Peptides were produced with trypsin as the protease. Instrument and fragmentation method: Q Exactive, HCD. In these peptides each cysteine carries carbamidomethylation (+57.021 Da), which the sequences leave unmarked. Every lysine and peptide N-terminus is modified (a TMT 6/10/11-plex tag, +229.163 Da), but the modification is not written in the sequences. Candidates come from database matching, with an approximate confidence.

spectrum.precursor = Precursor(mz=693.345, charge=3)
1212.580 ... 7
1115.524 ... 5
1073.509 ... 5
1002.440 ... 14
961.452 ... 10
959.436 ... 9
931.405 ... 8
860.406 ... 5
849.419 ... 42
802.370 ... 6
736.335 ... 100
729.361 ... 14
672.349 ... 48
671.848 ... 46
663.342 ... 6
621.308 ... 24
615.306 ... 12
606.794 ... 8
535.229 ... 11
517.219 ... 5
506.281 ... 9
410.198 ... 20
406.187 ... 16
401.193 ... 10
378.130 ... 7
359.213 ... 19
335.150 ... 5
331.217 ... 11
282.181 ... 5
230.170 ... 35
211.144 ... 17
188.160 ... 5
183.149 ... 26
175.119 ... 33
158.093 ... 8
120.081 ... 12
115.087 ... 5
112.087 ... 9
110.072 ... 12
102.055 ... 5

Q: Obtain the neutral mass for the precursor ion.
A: Applying (m/z − 1.00728) × 3 yields 2077.013 Da.

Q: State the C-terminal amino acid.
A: That is arginine (R).

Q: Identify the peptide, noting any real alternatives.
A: EFDDLPLAEQREACR
Probability correct: 0.99
Competing matches: none found

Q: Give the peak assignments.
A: 102.055 (immonium E); 112.087 (immonium R-NH3); 120.081 (immonium F); 158.093 (y1-NH3+); 175.119 (y1+); 183.149 (internal LP-CO); 211.144 (internal LP); 230.170 (cleaved tag); 282.181 (internal PLA); 331.217 (a1+); 335.150 (y2+); 359.213 (b1+); 378.130 (internal FDD); 401.193 (y6-H2O++); 406.187 (y3+); 410.198 (y6++); 506.281 (b2+); 517.219 (y4-H2O+); 535.229 (y4+); 606.794 (y10-NH3++); 615.306 (y10++); 621.308 (b3+); 663.342 (y11-NH3++); 671.848 (y11++); 672.349 (y11++ isotope); 729.361 (y12++); 736.335 (b4+); 849.419 (b5+); 860.406 (y14++); 931.405 (y7-NH3+); 1002.440 (y8-NH3+); 1115.524 (y9-NH3+); 1212.580 (y10-NH3+)

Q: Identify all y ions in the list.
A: y1, y2, y3, y4, y6, y10, y11, y12 and y14.

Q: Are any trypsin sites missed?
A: The peptide has 1, after R11.